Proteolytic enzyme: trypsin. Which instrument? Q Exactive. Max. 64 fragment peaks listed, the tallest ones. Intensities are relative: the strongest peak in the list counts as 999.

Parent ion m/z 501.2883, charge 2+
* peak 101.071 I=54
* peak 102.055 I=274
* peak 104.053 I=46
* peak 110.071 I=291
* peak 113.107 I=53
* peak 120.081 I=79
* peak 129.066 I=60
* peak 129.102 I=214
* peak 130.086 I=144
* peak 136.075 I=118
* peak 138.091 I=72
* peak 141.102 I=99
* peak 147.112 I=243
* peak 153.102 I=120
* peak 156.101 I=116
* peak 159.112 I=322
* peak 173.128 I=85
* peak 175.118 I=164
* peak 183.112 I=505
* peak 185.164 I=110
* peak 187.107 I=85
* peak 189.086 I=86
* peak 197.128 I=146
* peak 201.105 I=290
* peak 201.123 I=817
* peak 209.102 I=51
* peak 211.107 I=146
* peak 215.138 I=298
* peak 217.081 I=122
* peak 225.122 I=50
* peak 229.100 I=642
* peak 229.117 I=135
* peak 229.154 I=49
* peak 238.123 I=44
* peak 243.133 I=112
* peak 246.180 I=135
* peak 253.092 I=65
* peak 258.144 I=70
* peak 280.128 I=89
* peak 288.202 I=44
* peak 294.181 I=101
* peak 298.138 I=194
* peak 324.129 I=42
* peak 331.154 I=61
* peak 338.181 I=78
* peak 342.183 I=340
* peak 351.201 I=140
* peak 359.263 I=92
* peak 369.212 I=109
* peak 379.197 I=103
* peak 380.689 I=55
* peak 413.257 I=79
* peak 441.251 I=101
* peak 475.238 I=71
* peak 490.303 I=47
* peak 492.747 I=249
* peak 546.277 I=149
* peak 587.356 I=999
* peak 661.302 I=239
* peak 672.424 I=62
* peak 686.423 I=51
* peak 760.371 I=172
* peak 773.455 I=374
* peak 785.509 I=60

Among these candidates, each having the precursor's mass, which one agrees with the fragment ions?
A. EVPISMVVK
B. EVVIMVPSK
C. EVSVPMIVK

Choose C, EVSVPMIVK. Per candidate, the matched b and y ions number 4 for A, 3 for B and 9 for C.

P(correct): 0.99
Labelled peaks: 102.055 = a1; 104.053 = immonium M; 129.102 = y1-H2O; 130.086 = y1-NH3; 147.112 = y1; 201.123 = a2; 211.107 = b2-H2O; 229.117 = b2; 229.154 = y2-NH3; 246.180 = y2; 294.181 = y5++; 298.138 = b3-H2O; 342.183 = PMI internal; 359.263 = y3; 441.251 = VPMI internal; 490.303 = y4; 587.356 = y5; 686.423 = y6; 773.455 = y7